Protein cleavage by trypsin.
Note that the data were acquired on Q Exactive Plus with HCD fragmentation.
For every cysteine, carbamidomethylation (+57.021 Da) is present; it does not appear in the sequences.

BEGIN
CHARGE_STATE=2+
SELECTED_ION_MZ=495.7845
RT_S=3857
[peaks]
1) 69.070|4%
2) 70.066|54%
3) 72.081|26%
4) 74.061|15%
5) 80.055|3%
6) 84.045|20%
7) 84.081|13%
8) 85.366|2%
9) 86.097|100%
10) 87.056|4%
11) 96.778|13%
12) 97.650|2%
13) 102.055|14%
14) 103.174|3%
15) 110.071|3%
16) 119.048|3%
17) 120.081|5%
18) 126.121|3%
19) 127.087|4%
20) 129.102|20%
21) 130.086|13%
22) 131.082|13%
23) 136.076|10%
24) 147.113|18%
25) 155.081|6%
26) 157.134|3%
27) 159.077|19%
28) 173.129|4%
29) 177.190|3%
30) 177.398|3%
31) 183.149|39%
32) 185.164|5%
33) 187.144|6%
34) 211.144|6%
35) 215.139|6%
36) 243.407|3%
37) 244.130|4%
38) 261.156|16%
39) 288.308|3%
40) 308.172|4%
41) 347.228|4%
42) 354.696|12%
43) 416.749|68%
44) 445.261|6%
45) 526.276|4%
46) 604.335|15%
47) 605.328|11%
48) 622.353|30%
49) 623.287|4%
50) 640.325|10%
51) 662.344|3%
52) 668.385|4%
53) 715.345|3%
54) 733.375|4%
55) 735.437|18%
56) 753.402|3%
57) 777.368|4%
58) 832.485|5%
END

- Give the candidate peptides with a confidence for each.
  TGPIQFTVK [high]

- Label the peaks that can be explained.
  immonium P 70.066 | immonium V 72.081 | a1 74.061 | immonium Q-NH3 84.045 | immonium K-NH3 84.081 | immonium L/I 86.097 | immonium F 120.081 | GP-CO internal 127.087 | y1-H2O 129.102 | y1-NH3 130.086 | a2 131.082 | y1 147.113 | GP internal 155.081 | b2 159.077 | PI-CO internal 183.149 | PI internal 211.144 | y3 347.228 | y7²⁺ 416.749 | y8²⁺ 445.261 | y5-NH3 605.328 | y5 622.353 | y6 735.437 | y7 832.485
Probable co-eluting peptide: IGHFANIEETLNK, charge 3, m/z 495.93; its peaks: y2 261.156 | b3 308.172 | b5 526.276 | y6 733.375 | b7 753.402